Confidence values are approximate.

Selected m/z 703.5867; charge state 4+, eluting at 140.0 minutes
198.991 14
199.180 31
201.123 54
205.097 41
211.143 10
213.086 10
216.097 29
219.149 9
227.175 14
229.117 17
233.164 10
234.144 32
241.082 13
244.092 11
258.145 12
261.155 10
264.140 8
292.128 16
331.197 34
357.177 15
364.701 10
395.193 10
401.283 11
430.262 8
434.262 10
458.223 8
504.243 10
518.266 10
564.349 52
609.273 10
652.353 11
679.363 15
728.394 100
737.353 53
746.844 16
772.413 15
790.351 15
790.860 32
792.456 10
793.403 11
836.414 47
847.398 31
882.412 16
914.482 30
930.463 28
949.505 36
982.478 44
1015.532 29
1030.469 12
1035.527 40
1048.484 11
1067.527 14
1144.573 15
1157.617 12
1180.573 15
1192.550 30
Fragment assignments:
  234.144 y2
  434.262 y4
  679.363 y7
  793.403 y8
  930.463 y9
  1192.550 y11
  746.844 y13 2+
  790.351 y14 2+
  882.412 y16 2+
  982.478 y18 2+
  1067.527 y20 2+
  205.097 b2
  292.128 b3
  1048.484 b10
  1030.469 b10-H2O
  258.145 int(GLS)
Peptide: FGSQEEGLSLALSHYFDHNSGTSISK
How sure: 99%
Competing matches: none
Monoisotopic mass: 2810.3148 Da
Mass error: +1.0 ppm
Explained intensity: 26%
Bonds covered: 13 of 25
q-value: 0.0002
Source protein: DNA repair protein RAD5 (RAD5, P32849)
Location: 101-126
Taxon: Saccharomyces cerevisiae
Order taken from the database: F1-G2, Q4-E6, G7-L8, S9-L10, A11-L12, H14-Y15, F16-D17, S20-T22, S23-I24, S25-K26

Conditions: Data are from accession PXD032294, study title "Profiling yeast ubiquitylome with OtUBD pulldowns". Sample from Saccharomyces cerevisiae. Sample details: material: whole cell lysate, affinity pulldown eluate; medium: YPD; time: mid-exponential phase. The sample was digested using trypsin. Spectra were acquired on Q Exactive.